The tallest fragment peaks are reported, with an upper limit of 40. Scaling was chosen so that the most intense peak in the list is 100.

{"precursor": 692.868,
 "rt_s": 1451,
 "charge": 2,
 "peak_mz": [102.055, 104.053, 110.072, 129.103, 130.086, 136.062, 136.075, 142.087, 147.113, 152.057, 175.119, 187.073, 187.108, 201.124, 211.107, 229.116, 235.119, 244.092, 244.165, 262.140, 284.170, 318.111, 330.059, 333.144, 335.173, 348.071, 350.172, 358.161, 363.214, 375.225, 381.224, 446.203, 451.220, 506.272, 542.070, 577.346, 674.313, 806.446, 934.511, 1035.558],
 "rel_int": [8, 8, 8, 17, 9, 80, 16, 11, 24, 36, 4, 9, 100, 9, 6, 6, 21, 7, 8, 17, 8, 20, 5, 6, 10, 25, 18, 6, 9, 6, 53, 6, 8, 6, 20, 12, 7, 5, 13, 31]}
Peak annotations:
y3 381.22
y10 1035.56
y1 147.11
b2 350.17
y1-H2O 129.10
Imm-Y 136.08
y9 934.51
y5 577.35
y3-H2O 363.21
y1-NH3 130.09
b3 451.22
Imm-H 110.07
y2 284.17
b2-NH3 333.14
y7 806.45
Proposed sequence: YK[Carboxymethyl]TGATQPVPHK
How sure: 75%
Lower-ranked matches: other - 25%

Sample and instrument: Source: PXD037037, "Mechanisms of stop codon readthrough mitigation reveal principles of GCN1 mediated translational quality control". The study covers Caenorhabditis elegans and Homo sapiens. Worm lysates were used for GFP-Trap or UV-crosslinked biotinylated-probe mRNA pull-down. Bound proteins were digested on-bead with the iST kit (trypsin) and measured label-free on a Q Exactive HF. Digest: trypsin. Acquired on Q Exactive HF with HCD.